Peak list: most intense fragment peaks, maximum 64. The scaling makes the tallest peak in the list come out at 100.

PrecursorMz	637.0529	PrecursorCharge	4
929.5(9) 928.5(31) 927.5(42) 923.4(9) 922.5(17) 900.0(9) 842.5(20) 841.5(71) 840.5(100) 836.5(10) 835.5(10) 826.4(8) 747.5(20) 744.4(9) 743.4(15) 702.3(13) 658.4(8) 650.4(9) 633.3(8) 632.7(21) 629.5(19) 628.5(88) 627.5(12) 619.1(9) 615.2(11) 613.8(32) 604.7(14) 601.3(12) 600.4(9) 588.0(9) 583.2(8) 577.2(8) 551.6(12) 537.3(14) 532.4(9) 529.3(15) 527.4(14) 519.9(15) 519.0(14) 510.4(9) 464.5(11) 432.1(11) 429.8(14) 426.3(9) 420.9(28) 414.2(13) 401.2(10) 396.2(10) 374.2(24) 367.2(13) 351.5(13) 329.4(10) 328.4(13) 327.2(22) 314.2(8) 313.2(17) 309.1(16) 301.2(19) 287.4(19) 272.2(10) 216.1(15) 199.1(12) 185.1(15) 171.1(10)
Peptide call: R(+10.01)AEPHTPSSHDAEEDEPLK(+8.01)ESR(+10.01), probability 99%
Elemental formula: C85[13C]18H161N23[15N]10O41; Monoisotopic mass: 2544.1835 Da; Organism: Homo sapiens; Order not shown by the fragments: R1-E3, P4-H5, P7-D15
Peak assignments: 747.5 y(6)+, 301.2 b(5)++, 922.5 y(16)++, 185.1 y(1)+, 537.3 y(4)+, 702.3 b(6)+, 367.2 b(3)+, 601.3 b(5)+, 401.2 y(3)+, 835.5 b(15)++, 272.2 y(2)+, 650.4 y(5)+, 900.0 b(16)++, 583.2 b(5)-H2O+ or y(15)+++

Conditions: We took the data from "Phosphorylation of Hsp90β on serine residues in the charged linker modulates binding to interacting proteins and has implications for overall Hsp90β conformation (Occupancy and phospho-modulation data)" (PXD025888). Derived from Homo sapiens. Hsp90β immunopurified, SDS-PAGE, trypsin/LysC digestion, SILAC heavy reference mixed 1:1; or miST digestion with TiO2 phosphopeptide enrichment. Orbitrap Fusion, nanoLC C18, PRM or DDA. Tandem mass spectra were obtained on Orbitrap Fusion. Fragment m/z values are accurate only to about 0.5.